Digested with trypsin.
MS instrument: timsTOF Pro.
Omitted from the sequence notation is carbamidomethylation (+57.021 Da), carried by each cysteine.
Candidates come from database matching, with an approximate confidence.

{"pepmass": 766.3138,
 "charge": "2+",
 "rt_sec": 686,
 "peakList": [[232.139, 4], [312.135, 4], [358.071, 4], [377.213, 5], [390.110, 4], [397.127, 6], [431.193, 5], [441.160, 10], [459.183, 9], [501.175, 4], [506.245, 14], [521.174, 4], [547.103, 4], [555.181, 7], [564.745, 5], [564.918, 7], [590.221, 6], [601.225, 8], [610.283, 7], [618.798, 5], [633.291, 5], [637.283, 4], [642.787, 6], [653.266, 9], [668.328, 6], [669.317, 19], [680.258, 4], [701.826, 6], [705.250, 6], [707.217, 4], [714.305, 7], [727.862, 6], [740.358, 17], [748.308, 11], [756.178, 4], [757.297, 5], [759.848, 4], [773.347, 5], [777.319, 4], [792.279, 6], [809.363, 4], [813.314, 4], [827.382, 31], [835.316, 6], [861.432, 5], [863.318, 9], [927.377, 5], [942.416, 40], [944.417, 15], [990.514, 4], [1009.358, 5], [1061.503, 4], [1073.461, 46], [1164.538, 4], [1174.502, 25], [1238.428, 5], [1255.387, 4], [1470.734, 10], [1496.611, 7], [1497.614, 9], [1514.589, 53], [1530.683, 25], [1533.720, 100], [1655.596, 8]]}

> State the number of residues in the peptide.
It contains 13 residues.

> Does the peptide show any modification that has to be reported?
None to report.

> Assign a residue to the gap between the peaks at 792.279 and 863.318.
The two peaks differ by 71.039; this matches alanine (A), residue mass 71.037.

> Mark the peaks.
y3 = 377.213, y5 = 669.317, y6 = 740.358, y7 = 827.382, y8 = 942.416, y9 = 1073.461, y10 = 1174.502, b4 = 459.183, b5 = 590.221, b6 = 705.250, b7 = 792.279, b8 = 863.318, y11-H2O^2 = 642.787, b9-NH3 = 1009.358

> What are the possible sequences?
DNQTMDSAYETTR
Assignment confidence: very high, 99%

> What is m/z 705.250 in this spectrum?
m/z 705.250 represents b6, namely the first 6 residues (DNQTMD), charge 1+.